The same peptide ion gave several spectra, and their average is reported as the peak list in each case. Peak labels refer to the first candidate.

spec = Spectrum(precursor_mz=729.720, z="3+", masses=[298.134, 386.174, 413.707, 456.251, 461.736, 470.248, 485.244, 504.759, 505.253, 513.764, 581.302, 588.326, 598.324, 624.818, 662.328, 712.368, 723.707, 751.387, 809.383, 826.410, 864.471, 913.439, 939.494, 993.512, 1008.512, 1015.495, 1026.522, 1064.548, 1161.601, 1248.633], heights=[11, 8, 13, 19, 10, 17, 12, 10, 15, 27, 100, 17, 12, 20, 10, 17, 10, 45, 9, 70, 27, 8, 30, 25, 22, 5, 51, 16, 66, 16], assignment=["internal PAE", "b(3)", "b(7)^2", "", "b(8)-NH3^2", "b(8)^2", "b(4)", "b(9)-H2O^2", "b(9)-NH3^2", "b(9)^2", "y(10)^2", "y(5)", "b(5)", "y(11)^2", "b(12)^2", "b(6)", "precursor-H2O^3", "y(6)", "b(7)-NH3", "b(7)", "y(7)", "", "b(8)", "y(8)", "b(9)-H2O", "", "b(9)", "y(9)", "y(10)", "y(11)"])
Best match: FTHVLNNLSPAELYEQAIK
Est. probability: 99%
Elemental formula: C100H155N25O30; Calculated monoisotopic mass: 2186.1372 Da; Intensity explained: 95%; Cleavages seen: 12 of 18; Protein match: Phosphoenolpyruvate carboxykinase (ATP) (Q9SLZ0); Location: 144-162; Species: Zea mays; Residues whose order the peaks leave open: F1-H3, E15-K19

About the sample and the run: In terms of species, the sample is from Zea mays. Method used for fragmentation: CID.